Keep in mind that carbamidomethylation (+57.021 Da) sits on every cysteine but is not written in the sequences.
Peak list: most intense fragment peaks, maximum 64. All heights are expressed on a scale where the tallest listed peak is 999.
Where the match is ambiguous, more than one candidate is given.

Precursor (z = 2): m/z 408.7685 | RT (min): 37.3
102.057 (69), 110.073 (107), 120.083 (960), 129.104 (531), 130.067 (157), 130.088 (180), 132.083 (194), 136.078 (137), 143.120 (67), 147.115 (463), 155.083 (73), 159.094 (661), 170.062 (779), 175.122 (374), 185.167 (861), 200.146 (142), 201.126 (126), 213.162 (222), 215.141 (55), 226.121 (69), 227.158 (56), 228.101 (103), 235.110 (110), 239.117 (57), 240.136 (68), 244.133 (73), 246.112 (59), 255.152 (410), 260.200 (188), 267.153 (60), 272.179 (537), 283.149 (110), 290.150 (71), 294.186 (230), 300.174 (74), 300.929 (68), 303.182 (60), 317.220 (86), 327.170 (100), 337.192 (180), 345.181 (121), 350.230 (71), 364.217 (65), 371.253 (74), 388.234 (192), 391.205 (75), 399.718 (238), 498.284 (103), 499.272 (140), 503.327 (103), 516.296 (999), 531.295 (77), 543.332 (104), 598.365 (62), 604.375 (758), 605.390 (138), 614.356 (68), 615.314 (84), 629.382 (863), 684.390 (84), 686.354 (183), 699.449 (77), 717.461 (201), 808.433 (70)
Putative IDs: {"VLTGSVLK": "tentative, 50%", "VLTGSVIK": "tentative, 50%"}
Precursor neutral mass: 815.522 Da
Peak assignments, taking the likeliest candidate: 129.104 y1-H2O, 130.088 y1-NH3, 147.115 y1, 185.167 a2, 213.162 b2, 215.141 y4-NH3++, 226.121 int(GSV-H2O), 228.101 int(TGS-H2O), 244.133 int(GSV), 246.112 int(TGS), 260.200 y2, 345.181 int(TGSV), 350.230 y7-H2O++, 503.327 y5, 604.375 y6, 699.449 y7-H2O, 717.461 y7

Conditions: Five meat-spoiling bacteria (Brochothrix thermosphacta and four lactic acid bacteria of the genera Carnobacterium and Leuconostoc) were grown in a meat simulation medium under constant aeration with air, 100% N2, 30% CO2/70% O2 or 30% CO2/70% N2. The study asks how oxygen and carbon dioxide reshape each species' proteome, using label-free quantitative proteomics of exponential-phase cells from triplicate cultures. The sample: material: bacterial cells; medium: meat simulation medium; time: exponential growth phase. Protein digestion was performed with trypsin. Instrument: Q Exactive HF-X; fragmentation: HCD.